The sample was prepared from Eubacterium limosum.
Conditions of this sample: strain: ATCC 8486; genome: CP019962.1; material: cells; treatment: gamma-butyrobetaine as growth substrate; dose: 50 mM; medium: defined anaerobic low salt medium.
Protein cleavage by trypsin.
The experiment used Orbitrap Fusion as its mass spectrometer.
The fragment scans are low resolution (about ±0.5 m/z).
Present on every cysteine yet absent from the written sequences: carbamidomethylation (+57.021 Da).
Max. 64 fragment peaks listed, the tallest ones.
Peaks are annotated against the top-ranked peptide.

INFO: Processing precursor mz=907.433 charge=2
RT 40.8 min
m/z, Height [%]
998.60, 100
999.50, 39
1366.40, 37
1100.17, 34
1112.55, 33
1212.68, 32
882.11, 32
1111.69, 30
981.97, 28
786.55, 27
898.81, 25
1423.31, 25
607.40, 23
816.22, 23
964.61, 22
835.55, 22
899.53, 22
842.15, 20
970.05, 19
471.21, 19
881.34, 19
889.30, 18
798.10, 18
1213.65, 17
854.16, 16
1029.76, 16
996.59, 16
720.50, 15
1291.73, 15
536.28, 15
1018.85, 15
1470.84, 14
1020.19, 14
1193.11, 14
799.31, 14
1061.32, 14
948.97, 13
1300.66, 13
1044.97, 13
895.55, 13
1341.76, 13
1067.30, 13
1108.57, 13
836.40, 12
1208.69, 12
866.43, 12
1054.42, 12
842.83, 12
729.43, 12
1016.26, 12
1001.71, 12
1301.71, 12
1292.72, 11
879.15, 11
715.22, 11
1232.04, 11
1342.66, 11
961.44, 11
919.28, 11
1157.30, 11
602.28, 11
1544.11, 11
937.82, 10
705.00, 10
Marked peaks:
| m/z | ion |
|---|---|
| 536.28 | y4 |
| 607.40 | y5 |
| 720.50 | y6 |
| 835.55 | y7 |
| 998.60 | y8 |
| 1111.69 | y9 |
| 1212.68 | y10 |
| 1341.76 | y11 |
| 1470.84 | y12 |
| 842.15 | y14^2+ |
| 602.28 | b5 |
| 961.44 | b8-H2O |
| 836.40 | y7 13C |
| 999.50 | y8 13C |
| 1213.65 | y10 13C |
| 1342.66 | y11 13C |
Top candidate: MPDEETLYDLAELFK - 99%
Modifications: none; Molecular formula: C82H124N16O28S; Monoisotopic mass: 1812.8492 Da; Explained intensity: 32%; Bonds covered: 10 of 14; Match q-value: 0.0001; Observed mass: 1812.851 Da; Residues whose order the peaks leave open: P2-D3, E12-K15